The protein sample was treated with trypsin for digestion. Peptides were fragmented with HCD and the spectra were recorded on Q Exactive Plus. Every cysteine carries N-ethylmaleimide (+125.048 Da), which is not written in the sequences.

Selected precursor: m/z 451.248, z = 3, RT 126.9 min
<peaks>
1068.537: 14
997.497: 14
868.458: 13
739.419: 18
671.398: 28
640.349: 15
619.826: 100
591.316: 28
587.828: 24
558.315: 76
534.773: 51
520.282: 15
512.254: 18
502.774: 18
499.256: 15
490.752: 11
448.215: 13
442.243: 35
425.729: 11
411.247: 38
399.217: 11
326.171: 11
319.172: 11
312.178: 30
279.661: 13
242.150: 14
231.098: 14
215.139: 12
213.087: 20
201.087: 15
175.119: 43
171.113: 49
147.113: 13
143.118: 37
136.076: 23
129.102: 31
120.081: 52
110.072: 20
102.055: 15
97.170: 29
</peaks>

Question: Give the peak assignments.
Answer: imm E = 102.055, imm F = 120.081, y_1-H2O+ = 129.102, a_2+ = 143.118, y_1+ = 147.113, b_2+ = 171.113, internal AE = 201.087, internal GLA = 242.150, y_7-H2O++ = 425.729, y_8++ = 499.256, y_9-CH4SO++ = 502.774, y_4+ = 512.254, y_9++ = 534.773, y_11-CH4SO++ = 587.828, y_10++ = 591.316, y_11++ = 619.826, y_5+ = 640.349, y_6+ = 739.419, y_7+ = 868.458, y_8+ = 997.497, y_9+ = 1068.537

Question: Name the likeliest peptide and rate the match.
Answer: {"IGLAEEVKAM(+15.99)FK": 0.99}

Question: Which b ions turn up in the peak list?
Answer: b2.

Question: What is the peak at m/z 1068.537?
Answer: Ion y_9+ is the peak at m/z 1068.537: the last 9 residues (AEEVKAMFK), charge 1+.

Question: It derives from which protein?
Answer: Acetyl-CoA carboxylase, isoform A (Acc, A1Z784), residues 1855 to 1866.